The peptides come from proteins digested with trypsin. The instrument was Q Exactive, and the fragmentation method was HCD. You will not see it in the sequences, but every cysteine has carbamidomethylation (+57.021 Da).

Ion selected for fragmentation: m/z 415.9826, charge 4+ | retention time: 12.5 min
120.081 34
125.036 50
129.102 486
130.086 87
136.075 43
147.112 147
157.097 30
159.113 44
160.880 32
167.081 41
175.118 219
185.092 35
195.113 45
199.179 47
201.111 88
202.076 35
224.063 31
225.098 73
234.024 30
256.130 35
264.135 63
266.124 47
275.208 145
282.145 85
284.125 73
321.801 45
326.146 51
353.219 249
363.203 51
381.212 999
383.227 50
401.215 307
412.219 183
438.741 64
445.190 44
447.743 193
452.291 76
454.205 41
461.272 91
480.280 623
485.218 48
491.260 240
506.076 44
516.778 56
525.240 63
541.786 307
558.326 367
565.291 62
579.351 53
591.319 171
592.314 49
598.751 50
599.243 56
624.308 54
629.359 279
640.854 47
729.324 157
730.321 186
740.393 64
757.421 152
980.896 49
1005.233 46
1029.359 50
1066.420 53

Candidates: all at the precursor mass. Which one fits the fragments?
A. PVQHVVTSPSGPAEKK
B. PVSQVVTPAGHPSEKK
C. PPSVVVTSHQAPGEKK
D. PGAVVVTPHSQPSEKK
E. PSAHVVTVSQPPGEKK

Chosen: C (PPSVVVTSHQAPGEKK).

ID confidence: very strong, 99%
Fragment ions:
m/z 129.102: y1-18
m/z 130.086: y1-17
m/z 147.112: y1
m/z 157.097: internal-PS-28
m/z 167.081: internal-PS-18
m/z 185.092: internal-PS
m/z 195.113: b2
m/z 225.098: internal-SH
m/z 264.135: b3-18
m/z 266.124: internal-HQ
m/z 275.208: y2
m/z 282.145: b3
m/z 284.125: internal-PGE
m/z 326.146: internal-TSH
m/z 353.219: a4
m/z 363.203: b4-18
m/z 381.212: b4
m/z 383.227: internal-PSVV
m/z 412.219: internal-PGEK
m/z 438.741: y8-18^2+
m/z 447.743: y8^2+
m/z 452.291: a5
m/z 454.205: internal-TSHQ
m/z 461.272: y4
m/z 480.280: b5
m/z 491.260: y9^2+
m/z 516.778: b10^2+
m/z 541.786: y10^2+
m/z 558.326: y5
m/z 579.351: b6
m/z 591.319: y11^2+
m/z 592.314: b12-17^2+
m/z 629.359: y6
m/z 640.854: y12^2+
m/z 740.393: y7-17
m/z 757.421: y7